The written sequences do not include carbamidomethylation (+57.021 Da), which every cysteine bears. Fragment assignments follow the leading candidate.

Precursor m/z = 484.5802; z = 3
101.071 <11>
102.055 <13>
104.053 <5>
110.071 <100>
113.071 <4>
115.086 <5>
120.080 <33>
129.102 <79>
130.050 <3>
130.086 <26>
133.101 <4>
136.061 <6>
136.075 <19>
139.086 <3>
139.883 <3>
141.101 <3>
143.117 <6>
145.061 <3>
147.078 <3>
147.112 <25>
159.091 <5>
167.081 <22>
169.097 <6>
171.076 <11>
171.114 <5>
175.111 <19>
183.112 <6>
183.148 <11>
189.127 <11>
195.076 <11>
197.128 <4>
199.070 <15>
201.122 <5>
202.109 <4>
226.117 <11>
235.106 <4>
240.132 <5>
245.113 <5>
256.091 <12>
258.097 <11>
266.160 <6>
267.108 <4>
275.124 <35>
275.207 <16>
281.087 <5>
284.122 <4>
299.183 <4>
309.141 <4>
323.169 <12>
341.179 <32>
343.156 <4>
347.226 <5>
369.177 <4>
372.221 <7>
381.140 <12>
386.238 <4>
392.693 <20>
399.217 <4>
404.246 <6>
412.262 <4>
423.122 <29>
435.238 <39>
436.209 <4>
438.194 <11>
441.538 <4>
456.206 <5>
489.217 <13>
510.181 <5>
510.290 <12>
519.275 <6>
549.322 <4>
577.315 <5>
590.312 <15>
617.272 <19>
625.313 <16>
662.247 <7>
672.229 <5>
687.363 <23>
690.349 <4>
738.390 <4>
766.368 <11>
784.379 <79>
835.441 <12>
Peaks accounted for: y(1) +K 147.11 | y(3) +SL 347.23 | y(4) +Y 510.29 | y(5) +D 625.31 | y(6) +I 738.39 | y(7) +P 835.44 | b(2) +HH 275.12 | b(4) +VD 489.22 | b(4) 2+ 245.11 | b(5) +Q 617.27 | b(5) 2+ 309.14 | y(1)-H2O 129.10 | y(1)-NH3 130.09 | int(VDQ) 343.16 | imm(Q) 101.07 | imm(H) 110.07 | imm(Y) 136.08
Assignment: HHVDQPIDYSLK
Conf.: 0.99
Not ruled out: none close
Modified residues: none
Monoisotopic mass: 1450.7205 Da
Bond coverage: 8 of 11
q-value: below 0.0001

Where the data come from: Species in the dataset: Macaca mulatta and Rattus norvegicus. Sample conditions: material: dorsolateral prefrontal cortex; time: 19.5 years of age; age group: aged, low tau phosphorylation; extract: heat-stable fraction, TiO2 phosphopeptide enrichment. Enzyme used for proteolysis: trypsin. The mass spectrometer was Q Exactive.